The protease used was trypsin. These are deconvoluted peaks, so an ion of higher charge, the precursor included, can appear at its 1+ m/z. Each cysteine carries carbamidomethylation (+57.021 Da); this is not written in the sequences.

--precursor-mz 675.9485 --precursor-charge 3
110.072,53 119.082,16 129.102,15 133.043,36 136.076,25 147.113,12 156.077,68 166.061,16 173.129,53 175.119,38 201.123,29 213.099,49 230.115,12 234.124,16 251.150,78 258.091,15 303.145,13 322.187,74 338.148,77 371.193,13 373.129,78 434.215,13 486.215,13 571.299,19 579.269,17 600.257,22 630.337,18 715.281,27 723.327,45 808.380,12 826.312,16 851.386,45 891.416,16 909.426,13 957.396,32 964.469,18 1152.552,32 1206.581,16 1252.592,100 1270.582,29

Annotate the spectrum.
immonium H: 110.072
immonium C(cam): 133.043
y1: 156.077
y2: 213.099
TQ internal: 230.115
b2: 251.150
PC internal: 258.091
b3: 322.187
y3: 373.129
y4: 486.215
b5: 579.269
y5: 600.257
y6: 715.281
b7: 808.380
y7-NH3: 826.312
b8-H2O: 891.416
b8: 909.426
y8: 957.396

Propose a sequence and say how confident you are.
LHAPCTQTCNQDNICGH
Chance of being right: 0.99
Runners-up: none

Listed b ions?
b2, b3, b5, b7 and b8.